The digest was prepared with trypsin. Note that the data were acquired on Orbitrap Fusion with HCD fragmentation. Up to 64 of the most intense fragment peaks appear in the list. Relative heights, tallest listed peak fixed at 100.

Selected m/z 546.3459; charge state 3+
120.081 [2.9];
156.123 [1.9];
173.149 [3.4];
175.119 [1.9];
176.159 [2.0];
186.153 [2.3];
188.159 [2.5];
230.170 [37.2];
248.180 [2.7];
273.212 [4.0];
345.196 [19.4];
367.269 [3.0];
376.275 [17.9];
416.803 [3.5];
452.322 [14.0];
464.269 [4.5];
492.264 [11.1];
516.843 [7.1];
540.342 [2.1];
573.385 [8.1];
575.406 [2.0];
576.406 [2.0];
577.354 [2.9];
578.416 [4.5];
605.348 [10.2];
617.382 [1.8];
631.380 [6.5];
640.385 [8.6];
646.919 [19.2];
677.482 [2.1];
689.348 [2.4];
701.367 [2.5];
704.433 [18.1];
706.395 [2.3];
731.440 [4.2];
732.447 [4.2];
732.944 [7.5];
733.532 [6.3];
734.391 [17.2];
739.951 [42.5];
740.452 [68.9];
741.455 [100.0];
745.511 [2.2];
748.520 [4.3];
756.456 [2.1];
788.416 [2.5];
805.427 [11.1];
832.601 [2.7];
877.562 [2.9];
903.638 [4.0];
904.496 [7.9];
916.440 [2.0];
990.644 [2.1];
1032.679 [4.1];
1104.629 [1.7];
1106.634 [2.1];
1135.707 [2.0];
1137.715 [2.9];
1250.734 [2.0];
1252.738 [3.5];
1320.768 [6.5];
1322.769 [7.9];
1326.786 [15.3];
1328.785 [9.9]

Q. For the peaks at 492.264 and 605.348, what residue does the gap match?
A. The residue matching the gap of 113.084 is leucine or isoleucine (L/I), residue mass 113.084.

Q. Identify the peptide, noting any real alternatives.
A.
1. [+229.1629]-DFLEAVK[+229.1629]K[+229.1629], very high

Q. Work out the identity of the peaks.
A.
120.081 → F immonium
230.170 → whole tag
345.196 → b1
367.269 → y2++
376.275 → y1
416.803 → y3++
452.322 → y4++
464.269 → a2
492.264 → b2
516.843 → y5++
540.342 → parent-H2O+++
573.385 → y6++
577.354 → a3
605.348 → b3
631.380 → b7++
646.919 → y7++
706.395 → a4
733.532 → y2
734.391 → b4
805.427 → b5
832.601 → y3
903.638 → y4
904.496 → b6
1032.679 → y5

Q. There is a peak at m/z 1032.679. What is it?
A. m/z 1032.679 is assigned as y5, that is, the last 5 residues (EAVKK), charge 1+.